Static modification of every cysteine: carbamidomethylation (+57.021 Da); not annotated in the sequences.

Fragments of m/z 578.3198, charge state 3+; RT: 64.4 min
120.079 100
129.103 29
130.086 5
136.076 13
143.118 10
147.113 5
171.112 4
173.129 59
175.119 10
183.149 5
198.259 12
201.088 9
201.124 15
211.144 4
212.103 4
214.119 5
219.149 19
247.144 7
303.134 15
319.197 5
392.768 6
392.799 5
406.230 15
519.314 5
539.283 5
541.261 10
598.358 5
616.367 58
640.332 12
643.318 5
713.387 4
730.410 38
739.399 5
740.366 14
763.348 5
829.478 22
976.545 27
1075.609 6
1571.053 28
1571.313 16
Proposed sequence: SLGTAEVVFVNPLSATK
Conf.: 99%
Modified residues: none
Elemental formula: C78H129N19O25
Calculated monoisotopic mass: 1731.9407 Da
Matched intensity: 78%
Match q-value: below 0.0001
Peak identities: immonium F (120.079) | a2 (173.129) | y6 (616.367) | y7 (730.410) | y1-18 (129.103) | y9 (976.545) | y8 (829.478) | internal VF-28 (219.149) | y4 (406.230) | b2 (201.124) | b7-18 (640.332) | internal LG-28 (143.118) | b6-18 (541.261) | internal AE (201.088) | internal VF (247.144) | y10 (1075.609) | b8-18 (739.399) | y5 (519.314) | y6-18 (598.358) | internal PL-28 (183.149) | y1-17 (130.086) | y1 (147.113) | internal VN (214.119) | y3 (319.197) | internal NP (212.103) | internal PL (211.144) | internal LG (171.112) | y7-17 (713.387)

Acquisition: The sample was prepared from Schistosoma mansoni. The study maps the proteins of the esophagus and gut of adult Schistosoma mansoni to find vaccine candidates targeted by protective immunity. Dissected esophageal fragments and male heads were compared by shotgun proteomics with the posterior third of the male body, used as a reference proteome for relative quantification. Sample details: material: esophageal fragment; time: adult, 45 days after mouse infection. Cleaved with trypsin.